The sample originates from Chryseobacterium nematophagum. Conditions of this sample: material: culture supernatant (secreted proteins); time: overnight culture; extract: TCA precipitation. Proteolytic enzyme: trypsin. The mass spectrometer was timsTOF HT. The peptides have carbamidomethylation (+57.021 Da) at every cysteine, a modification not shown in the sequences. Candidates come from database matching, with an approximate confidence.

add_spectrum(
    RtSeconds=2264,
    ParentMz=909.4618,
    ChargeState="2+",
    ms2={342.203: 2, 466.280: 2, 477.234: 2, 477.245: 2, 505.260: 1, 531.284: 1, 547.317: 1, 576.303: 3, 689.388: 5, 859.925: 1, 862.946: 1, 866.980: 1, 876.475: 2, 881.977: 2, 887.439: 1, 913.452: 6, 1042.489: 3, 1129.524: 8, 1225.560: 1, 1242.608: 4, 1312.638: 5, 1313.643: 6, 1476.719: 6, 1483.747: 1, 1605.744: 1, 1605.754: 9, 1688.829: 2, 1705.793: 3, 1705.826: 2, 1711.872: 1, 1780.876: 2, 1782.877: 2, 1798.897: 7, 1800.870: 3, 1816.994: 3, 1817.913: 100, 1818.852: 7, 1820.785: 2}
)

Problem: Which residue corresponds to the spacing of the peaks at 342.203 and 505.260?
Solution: A difference of 163.057 is observed; it matches tyrosine (Y), residue mass 163.063.

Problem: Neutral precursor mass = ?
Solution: Result 1816.909 Da; calc: (m/z − 1.00728) × 2.

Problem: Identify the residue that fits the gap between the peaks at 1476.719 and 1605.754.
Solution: A residue mass of 129.043, that of glutamate (E), matches the observed gap of 129.035.

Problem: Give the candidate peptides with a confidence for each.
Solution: VLEYALSEGNFEYRK
How sure: 0.99

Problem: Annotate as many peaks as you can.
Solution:
342.203: b3
466.280: y3
477.234: int LEYA
505.260: b4
576.303: b5
689.388: b6
859.925: y14^2
887.439: b8-18
913.452: y7
1042.489: y8
1129.524: y9
1242.608: y10
1313.643: y11
1476.719: y12
1605.754: y13
1817.913: precursor

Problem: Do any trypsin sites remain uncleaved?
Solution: 1, namely after R14.

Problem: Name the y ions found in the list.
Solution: y3, y7, y8, y9, y10, y11, y12, y13 and y14.

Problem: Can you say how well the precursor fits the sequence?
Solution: From the calculated m/z, 909.4571, an error of +5.2 ppm follows.

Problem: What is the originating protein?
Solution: Pyridoxal phosphate-dependent aminotransferase (D1631_15985, A0A3M7TJX6), residues 60 to 74 (other genes whose proteins hold it: 1).